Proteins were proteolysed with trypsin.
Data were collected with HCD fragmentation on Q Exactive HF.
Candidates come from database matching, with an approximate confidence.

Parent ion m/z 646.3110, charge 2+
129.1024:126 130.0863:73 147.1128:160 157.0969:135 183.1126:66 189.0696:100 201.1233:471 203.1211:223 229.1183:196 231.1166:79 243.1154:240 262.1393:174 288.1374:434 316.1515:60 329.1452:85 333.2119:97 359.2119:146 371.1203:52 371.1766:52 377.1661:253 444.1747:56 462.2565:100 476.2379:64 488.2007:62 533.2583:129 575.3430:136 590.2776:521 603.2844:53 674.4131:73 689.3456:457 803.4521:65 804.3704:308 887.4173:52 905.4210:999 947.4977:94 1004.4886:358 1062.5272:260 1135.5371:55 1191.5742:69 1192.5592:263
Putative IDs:
#1 VGMVTDVGGVDDK (secure, 99%)
Chemical formula: C53H90N14O21S
Monoisotopic mass: 1290.6126 Da
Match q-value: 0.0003
Precursor neutral mass: 1290.607 Da
What each peak is: 129.1024 [a2], 130.0863 [y1-NH3], 147.1128 [y1], 157.0969 [b2], 183.1126 [int. VT-H2O], 189.0696 [int. GM], 201.1233 [int. VT], 203.1211 [int. MV-CO], 231.1166 [int. MV], 262.1393 [y2], 288.1374 [b3], 316.1515 [int. VTD], 329.1452 [int. DVGG], 377.1661 [y3], 476.2379 [y4], 533.2583 [y5], 590.2776 [y6], 603.2844 [b6], 689.3456 [y7], 804.3704 [y8], 887.4173 [y9-H2O], 905.4210 [y9], 1004.4886 [y10], 1135.5371 [y11], 1192.5592 [y12]